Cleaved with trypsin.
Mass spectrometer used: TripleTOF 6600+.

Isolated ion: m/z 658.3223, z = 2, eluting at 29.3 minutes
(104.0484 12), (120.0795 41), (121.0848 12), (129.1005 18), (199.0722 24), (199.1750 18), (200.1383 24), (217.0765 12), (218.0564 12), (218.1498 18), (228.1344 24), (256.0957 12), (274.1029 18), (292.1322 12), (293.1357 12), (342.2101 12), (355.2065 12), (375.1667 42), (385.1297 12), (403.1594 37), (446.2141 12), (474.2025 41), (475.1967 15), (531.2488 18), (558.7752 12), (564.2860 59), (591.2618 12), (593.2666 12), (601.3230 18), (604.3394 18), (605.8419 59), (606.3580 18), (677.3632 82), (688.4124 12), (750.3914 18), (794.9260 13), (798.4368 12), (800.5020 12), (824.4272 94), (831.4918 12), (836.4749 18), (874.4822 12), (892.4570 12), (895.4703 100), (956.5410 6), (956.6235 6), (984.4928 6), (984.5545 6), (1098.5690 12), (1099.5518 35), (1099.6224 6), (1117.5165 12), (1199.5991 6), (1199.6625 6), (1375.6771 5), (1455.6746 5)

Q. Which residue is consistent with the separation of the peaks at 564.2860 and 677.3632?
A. Here the gap is 113.0772, a match for leucine or isoleucine (L/I) with its residue mass of 113.0841.

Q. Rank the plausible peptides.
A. ESGFAFITNMAK
Match confidence: very strong
Other candidates: n/a

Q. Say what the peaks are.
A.
ion	m/z
imm F	120.0795
y1-H2O	129.1005
b2-H2O	199.0722
y2-H2O	200.1383
y2	218.1498
b3-H2O	256.0957
b3	274.1029
b4-H2O	403.1594
b5-H2O	474.2025
y5	564.2860
y6	677.3632
y7	824.4272
y8	895.4703
y10	1099.5518

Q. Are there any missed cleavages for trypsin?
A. Missed cleavages: none.